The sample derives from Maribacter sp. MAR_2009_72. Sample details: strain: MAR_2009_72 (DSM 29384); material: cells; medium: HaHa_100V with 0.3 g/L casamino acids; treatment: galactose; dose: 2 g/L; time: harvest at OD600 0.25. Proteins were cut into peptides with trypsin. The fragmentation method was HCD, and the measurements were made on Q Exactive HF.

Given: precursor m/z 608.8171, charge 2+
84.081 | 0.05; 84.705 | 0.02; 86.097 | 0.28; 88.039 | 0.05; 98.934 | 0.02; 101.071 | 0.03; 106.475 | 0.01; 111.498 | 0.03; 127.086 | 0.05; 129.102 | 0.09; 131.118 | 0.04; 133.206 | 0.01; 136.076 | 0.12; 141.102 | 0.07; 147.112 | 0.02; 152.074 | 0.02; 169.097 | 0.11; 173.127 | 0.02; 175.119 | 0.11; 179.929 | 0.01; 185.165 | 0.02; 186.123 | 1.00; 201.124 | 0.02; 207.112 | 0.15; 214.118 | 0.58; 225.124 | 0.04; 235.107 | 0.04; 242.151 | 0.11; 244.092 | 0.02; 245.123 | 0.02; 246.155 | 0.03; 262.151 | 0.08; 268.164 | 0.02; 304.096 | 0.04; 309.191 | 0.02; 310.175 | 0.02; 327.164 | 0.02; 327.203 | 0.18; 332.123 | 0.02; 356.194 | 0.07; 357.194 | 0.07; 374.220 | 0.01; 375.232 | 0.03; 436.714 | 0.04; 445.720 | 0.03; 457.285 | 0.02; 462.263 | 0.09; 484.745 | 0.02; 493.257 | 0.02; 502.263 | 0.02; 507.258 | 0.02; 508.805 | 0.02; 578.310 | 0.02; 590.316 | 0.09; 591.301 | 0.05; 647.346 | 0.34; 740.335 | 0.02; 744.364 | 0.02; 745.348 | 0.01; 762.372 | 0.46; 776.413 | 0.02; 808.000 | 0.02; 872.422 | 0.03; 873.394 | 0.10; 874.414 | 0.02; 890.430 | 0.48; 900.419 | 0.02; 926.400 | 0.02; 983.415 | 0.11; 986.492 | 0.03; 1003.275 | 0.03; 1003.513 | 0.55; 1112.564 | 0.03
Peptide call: NVLQDGQSISR
Estimated confidence: 0.99
PTMs: none | Intensity explained: 75% | Cleavages seen: 9 of 10 | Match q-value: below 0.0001 | Neutral mass: 1215.620 Da
Assigned peaks: y1 at 175.119; y2 at 262.151; y3 at 375.232; y4 at 462.263; y5 at 590.316; y6 at 647.346; y7 at 762.372; y8 at 890.430; y8^2 at 445.720; y9 at 1003.513; y9^2 at 502.263; b2 at 214.118; b3 at 327.203; y2-NH3 at 245.123; y7-H2O at 744.364; y7-NH3 at 745.348; y8-H2O at 872.422; y8-NH3 at 873.394; y8-H2O^2 at 436.714; y9-NH3 at 986.492; y9-H2O^2 at 493.257; b3-H2O at 309.191; b3-NH3 at 310.175; a2 at 186.123; int(SI-CO) at 173.127; int(SI) at 201.124; int(LQ) at 242.151; int(QD) at 244.092; imm(L/I) at 86.097; imm(D) at 88.039; imm(Q) at 101.071